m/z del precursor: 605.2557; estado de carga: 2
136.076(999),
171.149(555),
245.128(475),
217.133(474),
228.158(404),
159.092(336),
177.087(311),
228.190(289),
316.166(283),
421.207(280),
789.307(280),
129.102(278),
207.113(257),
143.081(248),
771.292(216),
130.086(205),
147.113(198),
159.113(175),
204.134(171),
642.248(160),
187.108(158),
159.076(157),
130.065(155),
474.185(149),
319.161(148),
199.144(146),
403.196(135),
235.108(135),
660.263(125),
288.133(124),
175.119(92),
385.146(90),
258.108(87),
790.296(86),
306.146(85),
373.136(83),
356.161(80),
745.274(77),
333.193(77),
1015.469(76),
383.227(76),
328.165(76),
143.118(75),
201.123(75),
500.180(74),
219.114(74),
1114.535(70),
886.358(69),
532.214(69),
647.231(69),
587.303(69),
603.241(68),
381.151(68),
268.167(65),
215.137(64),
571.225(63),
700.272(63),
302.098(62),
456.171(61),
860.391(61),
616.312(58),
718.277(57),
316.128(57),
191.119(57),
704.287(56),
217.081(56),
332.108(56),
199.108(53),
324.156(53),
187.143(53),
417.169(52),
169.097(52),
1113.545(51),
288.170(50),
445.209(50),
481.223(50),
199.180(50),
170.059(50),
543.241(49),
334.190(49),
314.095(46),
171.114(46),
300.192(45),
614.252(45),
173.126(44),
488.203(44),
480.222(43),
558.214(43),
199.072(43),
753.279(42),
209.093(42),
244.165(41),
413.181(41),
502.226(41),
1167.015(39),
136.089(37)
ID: AADDTWEPFAS (0.99)
Chemical formula: C54H72N12O20; Calculated monoisotopic mass: 1208.4986 Da; Precursor error: -1.4 ppm; Share of listed intensity explained: 28%; Observed mass: 1208.497 Da; Specificity: one end was not made by the enzyme
Peak identities: 177.087 -> y2+, 324.156 -> y3+, 421.207 -> y4+, 143.081 -> b2+, 258.108 -> b3+, 373.136 -> b4+, 474.185 -> b5+, 660.263 -> b6+, 789.307 -> b7+, 886.358 -> b8+, 159.076 -> y2-H2O+, 306.146 -> y3-H2O+, 403.196 -> y4-H2O+, 456.171 -> b5-H2O+, 642.248 -> b6-H2O+, 771.292 -> b7-H2O+, 302.098 -> int. ADD, 316.166 -> int. PFA, 332.108 -> int. DDT, 413.181 -> int. WEP, 445.209 -> int. EPFA, 159.092 -> imm. W

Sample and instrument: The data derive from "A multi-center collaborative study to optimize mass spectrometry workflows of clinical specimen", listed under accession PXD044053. Biological source: Homo sapiens. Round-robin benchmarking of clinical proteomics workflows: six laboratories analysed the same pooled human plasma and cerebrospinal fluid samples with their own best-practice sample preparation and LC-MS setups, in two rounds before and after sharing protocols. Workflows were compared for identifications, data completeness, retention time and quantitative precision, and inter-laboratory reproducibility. The sample was digested using trypsin. For these spectra the fragmentation method was HCD.